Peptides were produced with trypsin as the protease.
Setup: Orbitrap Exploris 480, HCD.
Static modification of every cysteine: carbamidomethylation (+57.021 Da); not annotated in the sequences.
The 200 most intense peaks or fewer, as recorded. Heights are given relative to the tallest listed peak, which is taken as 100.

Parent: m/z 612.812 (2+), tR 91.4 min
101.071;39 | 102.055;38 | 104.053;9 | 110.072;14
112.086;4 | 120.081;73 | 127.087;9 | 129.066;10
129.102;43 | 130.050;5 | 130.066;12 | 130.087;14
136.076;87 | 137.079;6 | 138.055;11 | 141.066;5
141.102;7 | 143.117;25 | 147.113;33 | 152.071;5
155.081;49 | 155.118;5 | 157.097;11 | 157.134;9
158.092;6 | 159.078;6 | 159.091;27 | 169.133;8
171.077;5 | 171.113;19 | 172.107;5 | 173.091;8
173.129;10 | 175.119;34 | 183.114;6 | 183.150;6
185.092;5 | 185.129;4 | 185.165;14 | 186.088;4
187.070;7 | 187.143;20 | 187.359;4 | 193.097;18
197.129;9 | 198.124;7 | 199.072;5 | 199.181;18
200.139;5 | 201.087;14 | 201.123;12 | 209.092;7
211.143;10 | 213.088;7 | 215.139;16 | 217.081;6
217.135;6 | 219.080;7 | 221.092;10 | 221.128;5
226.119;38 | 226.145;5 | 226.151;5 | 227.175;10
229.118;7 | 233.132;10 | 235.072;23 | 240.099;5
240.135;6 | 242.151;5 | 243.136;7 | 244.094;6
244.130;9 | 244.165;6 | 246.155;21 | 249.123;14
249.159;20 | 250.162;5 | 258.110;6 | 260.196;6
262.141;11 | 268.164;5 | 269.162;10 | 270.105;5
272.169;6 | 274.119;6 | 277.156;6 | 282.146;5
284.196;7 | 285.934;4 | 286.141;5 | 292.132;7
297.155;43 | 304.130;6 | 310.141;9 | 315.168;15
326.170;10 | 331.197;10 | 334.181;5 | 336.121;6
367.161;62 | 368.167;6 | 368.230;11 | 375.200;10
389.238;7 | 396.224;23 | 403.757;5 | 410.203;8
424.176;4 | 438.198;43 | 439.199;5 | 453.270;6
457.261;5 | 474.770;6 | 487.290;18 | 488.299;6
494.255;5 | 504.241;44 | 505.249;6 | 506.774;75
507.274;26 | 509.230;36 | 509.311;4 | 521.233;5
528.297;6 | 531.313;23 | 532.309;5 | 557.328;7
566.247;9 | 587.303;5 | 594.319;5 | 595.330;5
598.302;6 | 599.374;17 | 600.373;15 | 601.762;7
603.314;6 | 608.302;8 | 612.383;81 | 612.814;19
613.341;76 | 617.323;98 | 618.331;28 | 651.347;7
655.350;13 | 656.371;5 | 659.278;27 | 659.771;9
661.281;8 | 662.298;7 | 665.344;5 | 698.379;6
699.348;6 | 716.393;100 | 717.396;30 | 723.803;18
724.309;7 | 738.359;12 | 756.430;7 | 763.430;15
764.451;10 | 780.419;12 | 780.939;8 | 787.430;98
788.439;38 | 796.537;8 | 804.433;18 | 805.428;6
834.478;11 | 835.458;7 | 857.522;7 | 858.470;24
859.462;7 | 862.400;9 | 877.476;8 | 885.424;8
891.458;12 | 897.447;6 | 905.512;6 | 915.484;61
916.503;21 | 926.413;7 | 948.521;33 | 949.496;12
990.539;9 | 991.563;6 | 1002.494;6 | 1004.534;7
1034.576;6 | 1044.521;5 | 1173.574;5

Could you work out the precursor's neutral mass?
1223.609 Da [(m/z − 1.00728) × 2].

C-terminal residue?
R (arginine).

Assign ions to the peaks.
175.119 → y1
246.155 → y2
375.200 → y3
504.241 → y4
617.323 → y5
716.393 → y6
787.430 → y7
858.470 → y8
915.484 → y9
506.774 → y10²⁺
213.088 → b2
310.141 → b3
367.161 → b4
438.198 → b5
509.230 → b6
608.302 → b7
158.092 → y1-NH3
698.379 → y6-H2O
292.132 → b3-H2O
185.092 → a2
282.146 → a3
410.203 → a5
612.814 → precursor²⁺
226.119 → internal-PGA
242.151 → internal-AAV
284.196 → internal-AVL
297.155 → internal-PGAA
396.224 → internal-PGAAV
509.311 → internal-PGAAVL
101.071 → immonium Q
102.055 → immonium E
112.086 → immonium R-NH3
368.167 → b4 13C
439.199 → b5 13C
505.249 → y4 13C
507.274 → y10²⁺ 13C
618.331 → y5 13C
717.396 → y6 13C
788.439 → y7 13C

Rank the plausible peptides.
(pyro)-QTPGAAVLEEAR 0.99

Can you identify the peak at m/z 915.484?
The peak at m/z 915.484 is assigned to y9, which represents the last 9 residues (GAAVLEEAR), charge 1+.

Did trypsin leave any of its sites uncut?
Count: 0.